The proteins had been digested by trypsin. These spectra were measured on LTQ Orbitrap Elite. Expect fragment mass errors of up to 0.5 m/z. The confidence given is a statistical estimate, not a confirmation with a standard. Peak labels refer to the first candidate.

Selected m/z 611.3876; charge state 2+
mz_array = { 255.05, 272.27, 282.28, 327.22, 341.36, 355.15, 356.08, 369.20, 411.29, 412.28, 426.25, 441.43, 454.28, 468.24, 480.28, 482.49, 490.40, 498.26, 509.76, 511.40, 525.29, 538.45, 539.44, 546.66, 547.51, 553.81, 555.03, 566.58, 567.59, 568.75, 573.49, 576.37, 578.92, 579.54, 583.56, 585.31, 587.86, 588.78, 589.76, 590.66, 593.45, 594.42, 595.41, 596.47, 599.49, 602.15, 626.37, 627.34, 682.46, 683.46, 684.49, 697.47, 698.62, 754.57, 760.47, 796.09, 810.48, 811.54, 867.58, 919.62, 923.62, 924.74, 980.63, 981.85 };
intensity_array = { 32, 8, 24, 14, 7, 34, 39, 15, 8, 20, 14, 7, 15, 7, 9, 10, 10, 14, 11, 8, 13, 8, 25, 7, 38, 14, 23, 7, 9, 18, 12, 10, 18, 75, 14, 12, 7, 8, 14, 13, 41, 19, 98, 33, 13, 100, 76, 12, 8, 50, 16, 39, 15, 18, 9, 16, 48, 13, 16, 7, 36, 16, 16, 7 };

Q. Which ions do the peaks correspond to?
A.
754.57 y(6)
867.58 y(7)
980.63 y(8)
547.51 y(9)++
355.15 b(3)
468.24 b(4)
327.22 a(3)
538.45 y(4) or b(5)-NH3
602.15 prec-H2O++

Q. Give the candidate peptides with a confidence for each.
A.
- KLLISELHLR (0.95)